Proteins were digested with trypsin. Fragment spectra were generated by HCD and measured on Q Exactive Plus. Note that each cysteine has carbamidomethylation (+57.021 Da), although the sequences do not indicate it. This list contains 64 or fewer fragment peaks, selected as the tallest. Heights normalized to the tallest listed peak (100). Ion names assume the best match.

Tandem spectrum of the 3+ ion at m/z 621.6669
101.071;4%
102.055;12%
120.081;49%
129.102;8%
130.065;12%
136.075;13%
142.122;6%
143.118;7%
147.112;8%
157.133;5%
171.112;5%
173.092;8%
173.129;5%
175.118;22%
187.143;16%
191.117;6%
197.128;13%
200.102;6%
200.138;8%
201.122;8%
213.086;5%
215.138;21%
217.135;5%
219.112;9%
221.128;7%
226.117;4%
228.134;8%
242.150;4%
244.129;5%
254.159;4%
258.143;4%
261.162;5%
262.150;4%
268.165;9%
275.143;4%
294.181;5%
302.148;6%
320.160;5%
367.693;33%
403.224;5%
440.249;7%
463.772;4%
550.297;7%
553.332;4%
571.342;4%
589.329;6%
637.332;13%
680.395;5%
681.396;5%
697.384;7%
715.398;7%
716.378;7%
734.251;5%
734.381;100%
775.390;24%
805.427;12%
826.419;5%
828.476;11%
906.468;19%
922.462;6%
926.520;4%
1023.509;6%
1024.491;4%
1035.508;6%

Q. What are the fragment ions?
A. E immonium 102.06, F immonium 120.08, int GL-CO 143.12, int GL 171.11, int TA 173.09, int LS-CO 173.13, y1 175.12, a2 187.14, b2-H2O 197.13, int LS 201.12, b2 215.14, int TAA-H2O 226.12, int TAA 244.13, int LSG 258.14, b3-H2O 268.17, y6²⁺ 367.69, y3 403.22, b5-H2O 440.25, y4 550.30, b6-H2O 553.33, b6 571.34, y5 637.33, b8-H2O 697.38, b8 715.40, y6-H2O 716.38, y6 734.38, y7 805.43, b9 828.48, y8 906.47, y9 1035.51

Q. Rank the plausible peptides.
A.
* ITAATLSGLETAPSFLDR - 99%

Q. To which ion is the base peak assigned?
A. m/z 734.381, ion y6, the last 6 residues (PSFLDR), charge 1+.

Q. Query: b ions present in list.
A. b2, b6, b8 and b9.

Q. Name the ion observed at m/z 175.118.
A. The ion at m/z 175.118 is y1, corresponding to the last residue (R), charge 1+.

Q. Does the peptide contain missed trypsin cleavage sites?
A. None.